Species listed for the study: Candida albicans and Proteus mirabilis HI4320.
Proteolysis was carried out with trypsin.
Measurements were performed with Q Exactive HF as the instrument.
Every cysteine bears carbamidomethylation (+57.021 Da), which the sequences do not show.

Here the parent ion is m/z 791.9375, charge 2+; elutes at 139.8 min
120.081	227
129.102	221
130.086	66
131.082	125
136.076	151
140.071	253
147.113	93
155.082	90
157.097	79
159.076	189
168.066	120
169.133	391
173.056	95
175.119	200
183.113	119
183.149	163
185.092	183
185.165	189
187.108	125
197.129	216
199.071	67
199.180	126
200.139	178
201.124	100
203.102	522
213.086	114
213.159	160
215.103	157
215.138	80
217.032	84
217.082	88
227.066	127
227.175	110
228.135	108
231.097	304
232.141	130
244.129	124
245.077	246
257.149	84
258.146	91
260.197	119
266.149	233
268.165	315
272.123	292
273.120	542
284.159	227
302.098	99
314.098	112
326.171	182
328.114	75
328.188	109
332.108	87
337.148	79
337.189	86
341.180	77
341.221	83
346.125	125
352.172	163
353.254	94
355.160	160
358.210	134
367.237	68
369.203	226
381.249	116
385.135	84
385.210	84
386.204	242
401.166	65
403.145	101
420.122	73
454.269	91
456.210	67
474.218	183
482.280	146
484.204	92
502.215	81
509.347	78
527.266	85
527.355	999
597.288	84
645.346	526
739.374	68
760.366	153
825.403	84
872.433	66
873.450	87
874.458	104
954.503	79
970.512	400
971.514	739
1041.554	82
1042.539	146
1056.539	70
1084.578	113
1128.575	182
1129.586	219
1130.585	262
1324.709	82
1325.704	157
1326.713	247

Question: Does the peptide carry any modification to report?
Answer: No, none to report.

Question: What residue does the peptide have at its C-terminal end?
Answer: K, that is, lysine.

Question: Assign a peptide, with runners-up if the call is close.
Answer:
* SANLLLVDDDPGLLK (prob. 99%)

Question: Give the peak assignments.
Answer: y1-H2O+ = 129.102, y1-NH3+ = 130.086, a2+ = 131.082, y1+ = 147.113, b2+ = 159.076, y2+ = 260.197, int PGL = 268.165, b3+ = 273.120, int DDP = 328.114, int LVD = 328.188, int NLL = 341.221, a4+ = 358.210, int PGLL = 381.249, int DDPG = 385.135, b4+ = 386.204, y5+ = 527.355, y8+ = 872.433, y9+ = 971.514, y10+ = 1084.578
Likely also present: TEDGVLVDESPVSAPLDYLHGR (3+, m/z 790.39): y1+ = 175.119, b2+ = 231.097, y2+ = 232.141, b3+ = 346.125, b4+ = 403.145, y4+ = 482.280, b5+ = 502.215, y5+ = 645.346, y8+ = 970.512, y9+ = 1041.554, y10+ = 1128.575, y12+ = 1324.709